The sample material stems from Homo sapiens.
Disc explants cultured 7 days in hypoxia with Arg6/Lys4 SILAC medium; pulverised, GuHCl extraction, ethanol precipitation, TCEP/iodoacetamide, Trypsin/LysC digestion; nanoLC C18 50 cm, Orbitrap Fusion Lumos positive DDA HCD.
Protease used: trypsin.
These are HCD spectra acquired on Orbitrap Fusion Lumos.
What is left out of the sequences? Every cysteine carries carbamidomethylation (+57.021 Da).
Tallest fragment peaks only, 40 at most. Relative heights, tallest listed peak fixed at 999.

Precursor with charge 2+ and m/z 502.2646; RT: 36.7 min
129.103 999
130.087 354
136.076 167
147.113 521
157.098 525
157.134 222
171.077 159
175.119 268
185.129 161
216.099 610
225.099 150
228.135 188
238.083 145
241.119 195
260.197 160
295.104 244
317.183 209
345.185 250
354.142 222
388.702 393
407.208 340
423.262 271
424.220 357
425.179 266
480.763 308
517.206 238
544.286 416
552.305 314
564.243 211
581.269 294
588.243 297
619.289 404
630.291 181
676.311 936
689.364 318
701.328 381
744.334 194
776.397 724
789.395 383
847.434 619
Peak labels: 147.113 = y1; 260.197 = y2; 423.262 = y3; 552.305 = y4; 689.364 = y5; 345.185 = y5^2; 776.397 = y6; 388.702 = y6^2; 847.434 = y7; 424.220 = y7^2; 157.098 = b1; 228.135 = b2; 581.269 = b5; 744.334 = b6; 130.087 = y1-NH3; 129.103 = a1; 225.099 = int. SH; 354.142 = int. SHE; 425.179 = int. ASHE; 517.206 = int. SHEY; 136.076 = imm. Y
Putative IDs:
* (+43.01)-LASHEYLK [85%]
* another sequence or form [15%]
Formula: C45H70N12O14; Calculated monoisotopic mass: 1002.5134 Da; Precursor mass error: +1.2 ppm; Matched intensity: 55%; Bond coverage: 7 of 7; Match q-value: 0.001; Observed mass: 1002.515 Da; Residues the ladder does not order: none